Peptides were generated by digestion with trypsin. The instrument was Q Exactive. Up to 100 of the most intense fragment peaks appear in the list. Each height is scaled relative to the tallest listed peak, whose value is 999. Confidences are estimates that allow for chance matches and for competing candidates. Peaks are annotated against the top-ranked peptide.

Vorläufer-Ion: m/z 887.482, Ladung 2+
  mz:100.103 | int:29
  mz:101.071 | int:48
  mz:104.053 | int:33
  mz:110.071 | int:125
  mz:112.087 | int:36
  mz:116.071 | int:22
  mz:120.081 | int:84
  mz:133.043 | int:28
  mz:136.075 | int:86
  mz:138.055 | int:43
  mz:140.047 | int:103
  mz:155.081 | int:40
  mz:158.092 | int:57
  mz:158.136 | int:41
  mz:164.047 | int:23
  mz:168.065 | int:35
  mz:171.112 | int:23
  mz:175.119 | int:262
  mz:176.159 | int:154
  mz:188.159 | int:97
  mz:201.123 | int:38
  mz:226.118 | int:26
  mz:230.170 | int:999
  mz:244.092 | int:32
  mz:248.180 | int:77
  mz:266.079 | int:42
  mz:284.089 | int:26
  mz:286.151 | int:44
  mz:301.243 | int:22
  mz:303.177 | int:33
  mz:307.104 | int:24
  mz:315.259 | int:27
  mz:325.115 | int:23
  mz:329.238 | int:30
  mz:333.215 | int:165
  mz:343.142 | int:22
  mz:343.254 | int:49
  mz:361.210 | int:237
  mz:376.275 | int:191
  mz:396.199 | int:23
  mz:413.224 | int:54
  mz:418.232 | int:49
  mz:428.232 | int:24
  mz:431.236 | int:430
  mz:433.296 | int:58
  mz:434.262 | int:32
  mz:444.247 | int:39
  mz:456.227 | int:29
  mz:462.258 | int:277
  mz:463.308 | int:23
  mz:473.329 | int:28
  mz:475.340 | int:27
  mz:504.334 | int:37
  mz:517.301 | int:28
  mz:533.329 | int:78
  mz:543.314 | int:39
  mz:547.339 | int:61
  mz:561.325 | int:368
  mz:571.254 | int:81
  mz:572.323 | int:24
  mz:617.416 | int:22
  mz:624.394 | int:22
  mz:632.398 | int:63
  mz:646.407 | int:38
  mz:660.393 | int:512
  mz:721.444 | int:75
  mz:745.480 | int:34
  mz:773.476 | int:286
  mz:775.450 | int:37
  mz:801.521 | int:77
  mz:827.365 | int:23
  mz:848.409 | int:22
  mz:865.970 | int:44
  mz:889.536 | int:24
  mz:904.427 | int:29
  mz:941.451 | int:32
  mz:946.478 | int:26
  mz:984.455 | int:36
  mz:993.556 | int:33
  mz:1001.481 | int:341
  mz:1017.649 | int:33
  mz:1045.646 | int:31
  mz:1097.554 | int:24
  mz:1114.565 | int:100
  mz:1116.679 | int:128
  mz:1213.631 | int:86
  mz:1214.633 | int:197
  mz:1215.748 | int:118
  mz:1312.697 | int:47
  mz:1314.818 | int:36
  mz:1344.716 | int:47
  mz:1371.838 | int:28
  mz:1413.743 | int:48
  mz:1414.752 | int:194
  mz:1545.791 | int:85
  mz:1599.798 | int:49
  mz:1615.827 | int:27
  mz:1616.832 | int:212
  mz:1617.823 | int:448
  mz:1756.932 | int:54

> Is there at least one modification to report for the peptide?
The answer is yes: a TMT 6/10/11-plex tag on the N-terminus.

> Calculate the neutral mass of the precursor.
Taking the proton mass 1.00728 off the m/z and then multiplying by 2 gives 1772.949 Da.

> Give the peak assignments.
y1 +R (175.119), y2 +Q (303.177), y3 +Q (431.236), y8 (904.427), y9 +P (1001.481), y10 +L (1114.565), y11 +V (1213.631), y12 +V (1312.697), y13 +T (1413.743), b1 +[TMT6plex]-M (361.210), b2 +T (462.258), b3 +V (561.325), b4 +V (660.393), b5 +L (773.476), y1-NH3 (158.092), y2-NH3 (286.151), y3-H2O (413.224), y9-NH3 (984.455), b2-H2O (444.247), b3-H2O (543.314), a1 (333.215), a2 (434.262), a3 (533.329), a4 (632.398), a5 (745.480), internal PGMG (343.142), internal PGMGL (456.227), internal PGMGLD (571.254), imm. Q (101.071), imm. M (104.053), imm. R-NH3 (112.087), intact tag (230.170)

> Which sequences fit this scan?
[TMT6plex]-MTVVLPGMGLDQQR (confident, 99%)

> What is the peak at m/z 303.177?
That's y2 at m/z 303.177, in other words the last 2 residues (QR), charge 1+.

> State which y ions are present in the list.
y1, y2, y3, y8, y9, y10, y11, y12 and y13.

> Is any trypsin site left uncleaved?
No, none.